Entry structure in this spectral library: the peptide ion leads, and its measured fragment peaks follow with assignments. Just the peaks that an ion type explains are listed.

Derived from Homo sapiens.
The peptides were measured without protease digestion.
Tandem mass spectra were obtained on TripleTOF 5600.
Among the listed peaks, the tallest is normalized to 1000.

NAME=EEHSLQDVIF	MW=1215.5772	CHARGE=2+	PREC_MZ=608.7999
86.10:717 imm. L/I
110.07:42 imm. H
120.08:142 imm. F
166.09:178 y1+
225.10:49 internal HS
279.17:293 y2+
378.14:68 b3-H2O+
396.15:121 b3+
420.18:219 b7++
465.17:171 b4-H2O+
469.71:81 b8++
483.18:214 b4+
578.26:177 b5-H2O+
596.27:52 b5+
706.31:124 b6-H2O+
724.32:252 b6+
821.35:356 b7-H2O+
839.36:886 b7+
910.43:140 a8+
920.41:158 b8-H2O+
938.43:1000 b8+
1051.51:203 b9+
1216.58:74 parent+
END
Probability correct: 0.99

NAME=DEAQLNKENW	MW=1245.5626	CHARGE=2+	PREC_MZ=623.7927
217.09:978 a2+
245.08:1000 b2+
316.11:794 b3+
356.23:176 internal LNK
444.17:410 b4+
457.23:155 y7-H2O++
576.28:219 y4+
690.32:520 y5+
786.38:302 y6-NH3+
803.41:781 y6+
910.43:191 b8-H2O+
1002.49:396 y8+
1042.47:833 b9+
END
Probability correct: 0.99